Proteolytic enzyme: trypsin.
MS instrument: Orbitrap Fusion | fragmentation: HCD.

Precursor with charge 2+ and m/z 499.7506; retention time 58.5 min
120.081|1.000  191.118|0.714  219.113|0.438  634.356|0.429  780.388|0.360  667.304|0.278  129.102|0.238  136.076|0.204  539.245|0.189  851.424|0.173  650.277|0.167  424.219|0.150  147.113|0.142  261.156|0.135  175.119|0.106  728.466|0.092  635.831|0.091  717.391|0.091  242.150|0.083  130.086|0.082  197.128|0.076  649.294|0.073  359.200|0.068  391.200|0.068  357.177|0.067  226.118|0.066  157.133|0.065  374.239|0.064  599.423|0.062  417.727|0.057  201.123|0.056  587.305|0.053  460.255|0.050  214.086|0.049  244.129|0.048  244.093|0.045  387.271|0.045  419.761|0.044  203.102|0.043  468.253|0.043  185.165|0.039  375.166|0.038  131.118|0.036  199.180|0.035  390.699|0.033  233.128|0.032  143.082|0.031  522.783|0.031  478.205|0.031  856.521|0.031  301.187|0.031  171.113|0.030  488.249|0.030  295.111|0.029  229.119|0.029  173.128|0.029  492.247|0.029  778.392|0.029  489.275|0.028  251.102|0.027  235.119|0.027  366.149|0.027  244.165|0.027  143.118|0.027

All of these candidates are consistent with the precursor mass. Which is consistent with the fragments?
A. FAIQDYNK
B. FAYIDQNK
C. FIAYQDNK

A
Per candidate, the matched b and y ions number 10 for A, 6 for B and 4 for C.

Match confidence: 0.99
Peak assignments:
  120.081 F immonium
  129.102 y1-H2O
  130.086 y1-NH3
  136.076 Y immonium
  147.113 y1
  191.118 a2
  219.113 b2
  242.150 int(IQ)
  244.093 int(QD)
  244.129 y2-NH3
  261.156 y2
  357.177 int(IQD)
  390.699 y6^2
  424.219 y3
  460.255 b4
  539.245 y4
  649.294 y5-H2O
  650.277 y5-NH3
  667.304 y5
  780.388 y6
  851.424 y7